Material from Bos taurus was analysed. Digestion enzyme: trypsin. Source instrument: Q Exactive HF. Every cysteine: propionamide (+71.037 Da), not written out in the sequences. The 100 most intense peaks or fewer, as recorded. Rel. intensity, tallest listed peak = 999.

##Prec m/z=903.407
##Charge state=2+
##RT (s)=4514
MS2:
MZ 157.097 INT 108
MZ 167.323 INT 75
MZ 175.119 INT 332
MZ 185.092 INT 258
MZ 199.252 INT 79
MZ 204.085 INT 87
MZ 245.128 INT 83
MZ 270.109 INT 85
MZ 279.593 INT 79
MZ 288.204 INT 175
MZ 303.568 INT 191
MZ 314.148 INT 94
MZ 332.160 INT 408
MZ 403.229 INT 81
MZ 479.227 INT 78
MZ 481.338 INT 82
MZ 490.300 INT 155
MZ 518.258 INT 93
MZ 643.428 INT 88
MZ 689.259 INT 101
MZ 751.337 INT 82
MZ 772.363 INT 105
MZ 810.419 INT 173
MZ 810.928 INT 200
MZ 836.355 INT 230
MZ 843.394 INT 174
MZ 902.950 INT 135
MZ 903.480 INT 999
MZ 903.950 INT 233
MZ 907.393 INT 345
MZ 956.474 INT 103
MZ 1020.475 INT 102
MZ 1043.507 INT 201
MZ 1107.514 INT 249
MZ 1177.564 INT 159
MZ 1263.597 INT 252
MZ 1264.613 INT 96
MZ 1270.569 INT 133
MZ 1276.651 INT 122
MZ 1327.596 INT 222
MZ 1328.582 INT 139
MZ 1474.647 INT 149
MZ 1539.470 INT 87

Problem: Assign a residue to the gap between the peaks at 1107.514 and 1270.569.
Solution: Observed difference: 163.055. Matching residue: tyrosine (Y). Residue mass: 163.063.

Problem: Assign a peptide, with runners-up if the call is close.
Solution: SPFFGYSIAGNM(+15.99)DLDR
How sure: 90%
Also possible: none

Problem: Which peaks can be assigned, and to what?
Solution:
y_1	175.119
y_3	403.229
y_4	518.258
y_7	836.355
y_8	907.393
y_9	1020.475
y_10	1107.514
y_11	1270.569
y_12	1327.596
y_13	1474.647
b_2	185.092
b_3	332.160
b_4	479.227
y_7-CH4SO	772.363
y_8-CH4SO	843.394
y_9-CH4SO	956.474
y_10-CH4SO	1043.507
y_12-CH4SO	1263.597
b_3-H2O	314.148
a_2	157.097
internal-PF	245.128

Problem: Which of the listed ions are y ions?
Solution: y1, y3, y4, y7, y8, y9, y10, y11, y12 and y13.

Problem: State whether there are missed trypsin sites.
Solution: No site was missed.

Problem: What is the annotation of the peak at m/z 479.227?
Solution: The signal at m/z 479.227 is annotated b_4: the first 4 residues (SPFF), charge 1+.

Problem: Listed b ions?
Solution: b2, b3 and b4.